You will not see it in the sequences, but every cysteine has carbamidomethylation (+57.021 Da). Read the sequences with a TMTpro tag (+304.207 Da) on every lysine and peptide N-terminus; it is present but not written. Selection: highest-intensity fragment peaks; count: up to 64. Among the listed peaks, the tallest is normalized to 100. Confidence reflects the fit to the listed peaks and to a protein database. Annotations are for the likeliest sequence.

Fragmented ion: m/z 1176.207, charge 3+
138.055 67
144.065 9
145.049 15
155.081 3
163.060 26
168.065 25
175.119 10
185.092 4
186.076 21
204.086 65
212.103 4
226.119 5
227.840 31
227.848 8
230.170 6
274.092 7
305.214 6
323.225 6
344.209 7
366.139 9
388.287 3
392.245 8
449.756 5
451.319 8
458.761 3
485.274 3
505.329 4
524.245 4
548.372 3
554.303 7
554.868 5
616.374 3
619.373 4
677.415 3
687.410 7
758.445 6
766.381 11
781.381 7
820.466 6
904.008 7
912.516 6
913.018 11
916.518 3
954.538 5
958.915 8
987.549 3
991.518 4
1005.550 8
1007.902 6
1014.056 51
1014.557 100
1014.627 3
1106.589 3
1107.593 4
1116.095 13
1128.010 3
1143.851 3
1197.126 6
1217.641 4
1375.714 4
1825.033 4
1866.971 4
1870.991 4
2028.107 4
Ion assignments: y1 (175.119) | y5 (616.374) | y7 (820.466) | y9 (1005.550) | y10 (1106.589) | b1 (392.245) | b2 (505.329) | b3 (619.373) | b7-NH3 (987.549) | HexNAc fragment oxonium (138.055) | HexNAc fragment oxonium (144.065) | HexNAc-2H2O oxonium (168.065) | HexNAc-H2O oxonium (186.076) | HexNAc oxonium (204.086) | HexHexNAc oxonium (366.139) | Y0^2+ (912.516) | Y1^2+ (1014.056) | whole tag (305.214) | Y0^2+ 13C (913.018) | Y1^2+ 13C (1014.557) | y10 13C (1107.593)
Top candidate: SIN(+1702.58)VTGQGFSLIQR
Assignment confidence: strong, 90%
Modified residues: an N-glycan of composition HexNAc2Hex8 on N3; Formula: C138[13C]7H241N23[15N]2O74; Calculated mass: 3525.6039 Da; Protein match: Plexin-B2 (PLXNB2, O15031); Protein positions: 1000-1013; Species: Homo sapiens; Observed mass: 3525.599 Da

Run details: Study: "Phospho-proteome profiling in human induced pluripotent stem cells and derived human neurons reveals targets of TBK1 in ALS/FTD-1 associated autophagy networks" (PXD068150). The sample material stems from Homo sapiens. Recorded for this sample: method: TMTpro 18-plex, Orbitrap HCD MS2. Digested with trypsin. Fragmentation | HCD.